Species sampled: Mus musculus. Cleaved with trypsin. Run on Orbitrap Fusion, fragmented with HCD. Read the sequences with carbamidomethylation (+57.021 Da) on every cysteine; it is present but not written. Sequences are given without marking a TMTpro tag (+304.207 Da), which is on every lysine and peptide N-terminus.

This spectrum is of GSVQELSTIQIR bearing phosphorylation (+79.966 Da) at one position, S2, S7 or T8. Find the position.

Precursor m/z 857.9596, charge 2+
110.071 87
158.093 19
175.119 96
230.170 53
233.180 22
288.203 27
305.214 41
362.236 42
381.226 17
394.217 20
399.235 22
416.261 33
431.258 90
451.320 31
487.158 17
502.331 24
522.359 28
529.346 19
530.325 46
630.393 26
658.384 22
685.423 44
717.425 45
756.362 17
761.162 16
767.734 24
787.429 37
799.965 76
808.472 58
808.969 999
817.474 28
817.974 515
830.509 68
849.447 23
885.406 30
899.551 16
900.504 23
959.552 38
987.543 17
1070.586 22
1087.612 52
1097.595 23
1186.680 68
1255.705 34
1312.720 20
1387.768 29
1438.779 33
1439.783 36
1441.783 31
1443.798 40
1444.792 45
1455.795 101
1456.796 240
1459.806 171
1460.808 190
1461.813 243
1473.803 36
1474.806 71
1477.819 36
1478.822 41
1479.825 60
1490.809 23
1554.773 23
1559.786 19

Checked against y7 at 830.509, y9 at 1087.612 and y10 at 1186.680: S2 fits, no fit for S7. y7 at 830.509, y9 at 1087.612 and y10 at 1186.680: consistent with S2, not with T8. The location is S2: GS[Phospho]VQELSTIQIR.

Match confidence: 99%
Labelled peaks: y1 = 175.119, y2 = 288.203, y3 = 416.261, y4 = 529.346, y5 = 630.393, y6 = 717.425, y7 = 830.509, y8 = 959.552, y9 = 1087.612, y10 = 1186.680, b1 = 362.236, b4 = 756.362, b5 = 885.406, y1-17 = 158.093, y3-17 = 399.235, y9-17 = 1070.586, y11-98 = 1255.705, b2-98 = 431.258, b3-98 = 530.325, b4-98 = 658.384, b5-98 = 787.429, b6-98 = 900.504, b7-98 = 987.543, p-98^2+ = 808.969, p-17^2+ = 849.447, intact tag = 305.214